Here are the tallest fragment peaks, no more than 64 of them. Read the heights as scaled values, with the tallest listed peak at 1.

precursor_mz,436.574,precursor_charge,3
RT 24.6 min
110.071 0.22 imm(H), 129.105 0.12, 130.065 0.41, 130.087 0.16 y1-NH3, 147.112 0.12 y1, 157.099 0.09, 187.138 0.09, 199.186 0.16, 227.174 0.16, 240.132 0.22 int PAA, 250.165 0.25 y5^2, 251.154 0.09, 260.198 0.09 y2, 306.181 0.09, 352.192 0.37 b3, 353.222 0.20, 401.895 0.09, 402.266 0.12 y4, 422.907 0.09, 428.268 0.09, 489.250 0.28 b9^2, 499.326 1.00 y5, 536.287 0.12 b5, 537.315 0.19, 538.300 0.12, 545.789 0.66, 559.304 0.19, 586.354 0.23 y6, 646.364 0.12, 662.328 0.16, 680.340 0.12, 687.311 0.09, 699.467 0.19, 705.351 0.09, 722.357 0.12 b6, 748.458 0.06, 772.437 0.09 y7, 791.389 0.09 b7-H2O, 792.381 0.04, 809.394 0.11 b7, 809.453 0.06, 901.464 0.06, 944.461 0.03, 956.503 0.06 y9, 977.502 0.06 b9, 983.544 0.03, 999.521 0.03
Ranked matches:
#1 TLHPSWSPAAIK (0.99)
Formula: C61H94N16O16; Monoisotopic mass: 1306.7034 Da; Matched intensity: 49%; Cleavages seen: 8 of 11; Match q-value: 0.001; Organism: Cicer arietinum

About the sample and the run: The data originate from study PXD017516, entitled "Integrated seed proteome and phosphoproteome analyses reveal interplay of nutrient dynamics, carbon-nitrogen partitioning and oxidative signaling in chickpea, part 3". The origin of the sample is Cicer arietinum. Phenol extraction with methanolic ammonium acetate precipitation, TFE-based in-solution trypsin digestion, TiO2 phosphopeptide enrichment; LC-MS/MS on TripleTOF 6600. The protease used was trypsin. Mass spectrometer used: TripleTOF 6600.